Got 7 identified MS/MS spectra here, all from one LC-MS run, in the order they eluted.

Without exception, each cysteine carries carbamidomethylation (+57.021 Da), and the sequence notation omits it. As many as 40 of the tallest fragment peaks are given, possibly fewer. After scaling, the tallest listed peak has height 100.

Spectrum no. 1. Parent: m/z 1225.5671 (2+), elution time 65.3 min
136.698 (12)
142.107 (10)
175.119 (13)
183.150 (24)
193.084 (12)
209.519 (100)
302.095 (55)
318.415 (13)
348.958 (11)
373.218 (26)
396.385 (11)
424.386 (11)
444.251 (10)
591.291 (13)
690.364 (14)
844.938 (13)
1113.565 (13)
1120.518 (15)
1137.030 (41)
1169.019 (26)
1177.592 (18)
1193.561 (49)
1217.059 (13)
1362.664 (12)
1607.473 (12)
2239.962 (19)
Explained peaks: 175.119 y1 +R, 373.218 y3 +PT, 444.251 y4 +A, 591.291 y5 +M(+15.99), 690.364 y6 +V, 1177.592 y11, 2239.962 y20, 1120.518 y20²⁺, 1169.019 y21²⁺ +P, 183.150 a2, 1193.561 prec-CH4SO²⁺, 1217.059 prec-NH3²⁺
Proposed sequence: LPPM(+15.99)SEENETEGPYAVVM(+15.99)APTR (fairly confident)
Calculated mass: 2449.1141 Da
Share of listed intensity explained: 42%
Backbone bonds with an ion: 8 of 21
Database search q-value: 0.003
Neutral mass: 2449.120 Da

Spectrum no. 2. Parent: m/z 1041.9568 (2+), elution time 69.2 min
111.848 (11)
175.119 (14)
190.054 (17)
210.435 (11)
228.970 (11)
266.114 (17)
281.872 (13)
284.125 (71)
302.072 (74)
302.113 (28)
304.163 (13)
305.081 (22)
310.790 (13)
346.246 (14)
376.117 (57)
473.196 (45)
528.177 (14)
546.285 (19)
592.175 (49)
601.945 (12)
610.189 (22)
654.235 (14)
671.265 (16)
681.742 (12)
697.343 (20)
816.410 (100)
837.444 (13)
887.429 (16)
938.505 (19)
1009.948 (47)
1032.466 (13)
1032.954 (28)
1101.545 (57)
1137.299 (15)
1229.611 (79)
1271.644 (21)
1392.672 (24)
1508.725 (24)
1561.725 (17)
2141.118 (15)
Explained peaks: 346.246 y3 +KAK, 816.410 y7, 1101.545 y10 +DGL, 1271.644 y12 +GL, 190.054 b1 +(+42.01)-M(+15.99), 305.081 b2 +D, 376.117 b3 +A, 610.189 b5 +SM(+15.99), 592.175 b5-H2O, 1032.954 prec-H2O²⁺
Proposed sequence: (+42.01)-M(+15.99)DASM(+15.99)MAGLDGLPEEDKAK (fairly confident)
Calculated mass: 2081.8955 Da
Share of listed intensity explained: 35%
Backbone bonds with an ion: 8 of 18
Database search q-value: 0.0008
Protein: Mitochondrial import inner membrane translocase subunit TIM9 (TIM9, Q9XGX9)
Neutral mass: 2081.899 Da

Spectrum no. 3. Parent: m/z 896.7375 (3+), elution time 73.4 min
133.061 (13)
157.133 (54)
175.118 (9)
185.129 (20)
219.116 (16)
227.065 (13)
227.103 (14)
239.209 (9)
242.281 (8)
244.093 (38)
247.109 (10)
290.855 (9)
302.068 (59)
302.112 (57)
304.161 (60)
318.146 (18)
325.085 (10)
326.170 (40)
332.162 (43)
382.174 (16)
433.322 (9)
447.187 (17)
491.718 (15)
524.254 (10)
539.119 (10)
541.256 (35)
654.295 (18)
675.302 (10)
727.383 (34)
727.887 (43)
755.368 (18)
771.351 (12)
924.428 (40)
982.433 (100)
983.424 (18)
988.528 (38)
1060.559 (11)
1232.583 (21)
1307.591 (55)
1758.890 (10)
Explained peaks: 175.118 y1 +R, 304.161 y2 +E, 982.433 y8, 491.718 y8²⁺, 541.256 y9²⁺ +V, 1307.591 y11 +PE, 654.295 y11²⁺, 924.428 y16²⁺, 185.129 b2 +AI, 332.162 b3 +M(+15.99), 157.133 a2, 227.103 internal-PE, 326.170 internal-PLD
Proposed sequence: AIM(+15.99)AQYM(+15.99)PLDSQPEVPNHTNDER (fairly confident)
Calculated mass: 2687.1956 Da
Share of listed intensity explained: 48%
Backbone bonds with an ion: 8 of 22
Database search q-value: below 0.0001
Neutral mass: 2687.191 Da

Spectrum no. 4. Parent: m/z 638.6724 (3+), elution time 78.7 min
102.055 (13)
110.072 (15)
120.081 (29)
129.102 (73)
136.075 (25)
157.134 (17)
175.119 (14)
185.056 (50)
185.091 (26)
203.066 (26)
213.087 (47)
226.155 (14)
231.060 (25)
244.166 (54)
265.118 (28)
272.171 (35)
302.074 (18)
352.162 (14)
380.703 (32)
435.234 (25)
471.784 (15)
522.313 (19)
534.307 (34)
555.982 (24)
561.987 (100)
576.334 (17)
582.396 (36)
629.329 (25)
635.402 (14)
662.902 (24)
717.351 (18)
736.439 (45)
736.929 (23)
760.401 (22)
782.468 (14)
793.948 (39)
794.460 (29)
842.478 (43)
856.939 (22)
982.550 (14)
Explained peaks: 244.166 y2 +PK, 582.396 y5 +PLK, 662.902 y11²⁺, 736.439 y12²⁺ +F, 793.948 y13²⁺ +D, 842.478 y14²⁺ +P, 561.987 y14³⁺, 231.060 b2 +DD, 129.102 y1-H2O, 226.155 y2-H2O, 203.066 a2, 102.055 E immonium, 120.081 F immonium
Proposed sequence: DDPDFTWEVVKPLKPK (fairly confident)
Calculated mass: 1912.9935 Da
Share of listed intensity explained: 45%
Backbone bonds with an ion: 6 of 15
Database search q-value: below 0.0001
Protein: S-adenosylmethionine synthase 3 (METK3, Q9SJL8)
Neutral mass: 1912.995 Da
Likely co-fragmented peptide: EYAEFLHLPR (2+, m/z 637.83): 175.119 y1, 272.171 y2, 522.313 y4, 635.402 y5, 782.468 y6, 982.550 y8

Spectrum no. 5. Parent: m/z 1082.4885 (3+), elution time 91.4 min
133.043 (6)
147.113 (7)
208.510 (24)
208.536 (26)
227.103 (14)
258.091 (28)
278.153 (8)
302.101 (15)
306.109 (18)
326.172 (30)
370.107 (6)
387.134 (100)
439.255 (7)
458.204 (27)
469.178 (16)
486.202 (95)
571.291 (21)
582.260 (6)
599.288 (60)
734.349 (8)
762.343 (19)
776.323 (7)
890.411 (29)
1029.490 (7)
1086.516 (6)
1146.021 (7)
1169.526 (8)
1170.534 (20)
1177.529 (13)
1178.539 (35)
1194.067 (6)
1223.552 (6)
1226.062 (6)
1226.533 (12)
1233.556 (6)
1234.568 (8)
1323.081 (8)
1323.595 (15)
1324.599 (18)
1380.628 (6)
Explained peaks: 147.113 y1 +K, 278.153 y2 +M, 1086.516 y9, 1178.539 y21²⁺, 1380.628 y24²⁺ +LYQ, 258.091 b2 +CP, 387.134 b3 +E, 486.202 b4 +V, 599.288 b5 +L, 762.343 b6 +Y, 890.411 b7 +Q, 1169.526 y21-H2O²⁺, 1233.556 y22-H2O²⁺, 133.043 a1, 458.204 a4, 571.291 a5, 227.103 internal-PE, 326.172 internal-PEV, 439.255 internal-PEVL
Proposed sequence: CPEVLYQPSM(+15.99)IGM(+15.99)ENAGIHETTYNSIMK (fairly confident)
Calculated mass: 3244.4549 Da
Share of listed intensity explained: 67%
Backbone bonds with an ion: 9 of 27
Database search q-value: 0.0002
Neutral mass: 3244.444 Da

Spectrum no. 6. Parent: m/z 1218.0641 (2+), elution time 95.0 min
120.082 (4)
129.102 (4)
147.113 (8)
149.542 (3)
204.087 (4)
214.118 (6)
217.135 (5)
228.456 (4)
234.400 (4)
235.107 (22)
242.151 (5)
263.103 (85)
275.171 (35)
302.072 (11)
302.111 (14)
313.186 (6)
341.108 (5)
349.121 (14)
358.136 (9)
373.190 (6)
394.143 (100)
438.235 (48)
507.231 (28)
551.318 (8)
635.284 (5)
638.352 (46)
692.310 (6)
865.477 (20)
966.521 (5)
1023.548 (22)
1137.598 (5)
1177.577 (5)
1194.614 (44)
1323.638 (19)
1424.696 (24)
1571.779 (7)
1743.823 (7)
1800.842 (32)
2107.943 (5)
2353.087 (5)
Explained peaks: 147.113 y1 +K, 275.171 y3 +GA, 438.235 y4 +Y, 551.318 y5 +I, 638.352 y6 +S, 865.477 y9 +GGI, 966.521 y10 +T, 1023.548 y11 +G, 1137.598 y12 +N, 1194.614 y13 +G, 1323.638 y14 +E, 1424.696 y15 +T, 1571.779 y16 +F, 1743.823 y18 +GD, 1800.842 y19 +G, 263.103 b2 +DF, 394.143 b3 +M, 507.231 b4 +I, 635.284 b5 +Q, 692.310 b6 +G, 129.102 y1-H2O, 1177.577 y13-NH3, 235.107 a2, 242.151 internal-IQ, 358.136 internal-QGGD, 373.190 internal-MIQ, 120.082 F immonium
Proposed sequence: DFMIQGGDFTEGNGTGGISIYGAK (confident)
Calculated mass: 2434.1111 Da
Share of listed intensity explained: 88%
Backbone bonds with an ion: 18 of 23
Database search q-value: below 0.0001
Neutral mass: 2434.114 Da

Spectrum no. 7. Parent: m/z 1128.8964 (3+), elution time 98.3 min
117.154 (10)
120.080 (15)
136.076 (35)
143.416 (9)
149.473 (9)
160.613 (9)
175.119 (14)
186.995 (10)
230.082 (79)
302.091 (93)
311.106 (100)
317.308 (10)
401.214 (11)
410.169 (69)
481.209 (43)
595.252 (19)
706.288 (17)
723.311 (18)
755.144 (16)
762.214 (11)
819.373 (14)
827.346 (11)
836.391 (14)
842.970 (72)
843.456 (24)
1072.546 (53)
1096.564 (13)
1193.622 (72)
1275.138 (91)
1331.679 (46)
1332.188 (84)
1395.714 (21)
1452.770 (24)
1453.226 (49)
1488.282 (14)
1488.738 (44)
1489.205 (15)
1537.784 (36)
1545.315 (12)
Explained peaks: 175.119 y1 +R, 1072.546 y19²⁺, 1193.622 y21²⁺ +EL, 1275.138 y22²⁺ +Y, 1331.679 y23²⁺ +L, 1395.714 y24²⁺ +Q, 1537.784 y27²⁺ +VAN, 311.106 b2 +YM(+15.99), 410.169 b3 +V, 481.209 b4 +A, 595.252 b5 +N, 723.311 b6 +Q, 836.391 b7 +L, 706.288 b6-NH3, 819.373 b7-NH3, 136.076 Y immonium, 1332.188 y23²⁺ M+1
Proposed sequence: YM(+15.99)VANQLYELCEAVGPEPTRTELVPAYVR (fairly confident)
Calculated mass: 3383.6530 Da
Share of listed intensity explained: 57%
Backbone bonds with an ion: 9 of 28
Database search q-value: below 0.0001
Neutral mass: 3383.667 Da

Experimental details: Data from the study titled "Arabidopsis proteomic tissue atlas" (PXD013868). Source species: Arabidopsis thaliana. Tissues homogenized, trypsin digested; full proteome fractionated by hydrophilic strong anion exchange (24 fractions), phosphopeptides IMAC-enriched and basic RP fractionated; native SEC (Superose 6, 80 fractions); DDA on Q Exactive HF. Sample details: strain: Columbia-0; genotype: wild type. The proteins were cleaved with trypsin. Peptides were fragmented with HCD and the spectra were recorded on Q Exactive HF.